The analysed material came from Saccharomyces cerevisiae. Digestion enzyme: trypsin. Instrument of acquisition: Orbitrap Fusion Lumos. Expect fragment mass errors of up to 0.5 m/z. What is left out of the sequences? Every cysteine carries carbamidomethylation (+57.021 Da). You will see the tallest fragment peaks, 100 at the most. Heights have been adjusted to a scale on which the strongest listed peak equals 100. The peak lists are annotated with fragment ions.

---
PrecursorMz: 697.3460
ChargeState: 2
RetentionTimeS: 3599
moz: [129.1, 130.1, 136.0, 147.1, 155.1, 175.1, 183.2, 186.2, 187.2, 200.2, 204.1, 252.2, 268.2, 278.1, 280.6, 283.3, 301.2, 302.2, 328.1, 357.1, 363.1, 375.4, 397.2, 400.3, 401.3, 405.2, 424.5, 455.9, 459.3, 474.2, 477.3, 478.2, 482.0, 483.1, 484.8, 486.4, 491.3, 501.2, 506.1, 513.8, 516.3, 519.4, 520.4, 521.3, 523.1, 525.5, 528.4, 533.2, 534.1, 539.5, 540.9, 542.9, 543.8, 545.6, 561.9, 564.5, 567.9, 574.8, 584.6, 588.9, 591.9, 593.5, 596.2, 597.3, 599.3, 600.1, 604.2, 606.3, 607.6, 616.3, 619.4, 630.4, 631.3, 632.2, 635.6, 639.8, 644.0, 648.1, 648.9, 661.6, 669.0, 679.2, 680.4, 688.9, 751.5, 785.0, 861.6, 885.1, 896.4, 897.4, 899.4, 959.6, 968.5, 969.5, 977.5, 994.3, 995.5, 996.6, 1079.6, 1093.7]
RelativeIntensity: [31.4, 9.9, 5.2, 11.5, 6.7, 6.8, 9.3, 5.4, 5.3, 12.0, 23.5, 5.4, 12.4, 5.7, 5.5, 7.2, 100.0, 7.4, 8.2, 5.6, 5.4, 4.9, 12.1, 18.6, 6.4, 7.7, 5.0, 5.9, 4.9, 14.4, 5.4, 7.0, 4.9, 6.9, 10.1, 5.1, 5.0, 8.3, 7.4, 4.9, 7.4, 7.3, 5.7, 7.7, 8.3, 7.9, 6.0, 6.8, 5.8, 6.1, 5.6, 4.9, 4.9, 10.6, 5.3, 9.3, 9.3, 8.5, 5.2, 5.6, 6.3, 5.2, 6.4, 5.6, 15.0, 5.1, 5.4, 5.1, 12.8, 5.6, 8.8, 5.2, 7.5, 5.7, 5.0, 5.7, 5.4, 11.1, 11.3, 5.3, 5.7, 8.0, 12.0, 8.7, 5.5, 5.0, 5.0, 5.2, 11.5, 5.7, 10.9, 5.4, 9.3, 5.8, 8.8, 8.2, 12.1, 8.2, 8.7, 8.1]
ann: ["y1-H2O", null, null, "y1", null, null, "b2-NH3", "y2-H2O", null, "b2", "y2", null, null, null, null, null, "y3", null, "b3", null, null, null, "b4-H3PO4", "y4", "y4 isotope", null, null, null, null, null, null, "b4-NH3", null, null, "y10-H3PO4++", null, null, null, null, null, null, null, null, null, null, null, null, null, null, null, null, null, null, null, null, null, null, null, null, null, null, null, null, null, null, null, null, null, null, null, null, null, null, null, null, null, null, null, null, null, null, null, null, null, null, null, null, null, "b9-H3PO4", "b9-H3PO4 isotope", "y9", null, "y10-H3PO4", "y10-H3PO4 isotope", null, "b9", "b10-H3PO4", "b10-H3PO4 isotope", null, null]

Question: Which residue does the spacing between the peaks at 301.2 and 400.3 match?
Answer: Gap 99.1: valine (V), residue mass 99.1.

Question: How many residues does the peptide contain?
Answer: Its length is 13 residues.

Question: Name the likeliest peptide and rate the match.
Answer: AKQS(+79.97)PLSSDVPGK
Estimated confidence: firm, 98%
Runners-up: n/a

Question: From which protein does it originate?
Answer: Probable lipase MIL1 (MIL1, P43564), residues 432 to 444.

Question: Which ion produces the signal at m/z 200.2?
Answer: The identity of the m/z 200.2 peak is b2: the first 2 residues (AK), charge 1+.

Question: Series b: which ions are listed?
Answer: b2, b3 and b9.